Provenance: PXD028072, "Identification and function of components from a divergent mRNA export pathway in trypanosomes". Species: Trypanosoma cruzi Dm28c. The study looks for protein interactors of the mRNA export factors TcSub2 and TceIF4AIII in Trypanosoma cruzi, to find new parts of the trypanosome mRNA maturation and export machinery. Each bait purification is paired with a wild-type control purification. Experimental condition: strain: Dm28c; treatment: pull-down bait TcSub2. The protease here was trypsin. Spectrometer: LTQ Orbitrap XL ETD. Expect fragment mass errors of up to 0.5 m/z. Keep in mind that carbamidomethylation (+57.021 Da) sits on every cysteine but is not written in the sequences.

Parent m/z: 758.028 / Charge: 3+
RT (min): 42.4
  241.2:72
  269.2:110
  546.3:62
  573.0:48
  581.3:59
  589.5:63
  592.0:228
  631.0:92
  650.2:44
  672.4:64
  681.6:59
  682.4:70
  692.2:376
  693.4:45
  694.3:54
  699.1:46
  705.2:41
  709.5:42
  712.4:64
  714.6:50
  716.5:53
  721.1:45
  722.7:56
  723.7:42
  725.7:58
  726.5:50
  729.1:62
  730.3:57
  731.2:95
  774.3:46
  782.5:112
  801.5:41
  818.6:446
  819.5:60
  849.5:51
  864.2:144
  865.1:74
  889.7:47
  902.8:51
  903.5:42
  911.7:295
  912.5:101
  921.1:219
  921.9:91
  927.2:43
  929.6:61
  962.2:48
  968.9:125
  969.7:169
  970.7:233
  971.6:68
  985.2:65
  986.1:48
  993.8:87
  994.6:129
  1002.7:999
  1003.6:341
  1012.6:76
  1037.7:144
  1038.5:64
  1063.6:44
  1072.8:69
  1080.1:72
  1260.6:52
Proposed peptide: (+26)-LEYNYNSHNVYIM(ox)ADKQK
Confidence in the match: 70%
Measured neutral mass: 2271.062 Da
Annotation:
- 241.2: a2
- 269.2: b2
- 546.3: b4
- 581.3: b9(2+)
- 589.5: y5
- 631.0: b10(2+)
- 692.2: b5-NH3
- 693.4: b5-NH3 iso1
- 712.4: b11(2+)
- 782.5: y13(2+)
- 849.5: y7
- 864.2: y14(2+)
- 921.1: y15(2+)
- 993.8: y16-H2O(2+) or y16-NH3(2+)
- 1002.7: y16(2+)
- 1012.6: y8
- 1063.6: b17(2+)
- 1260.6: b10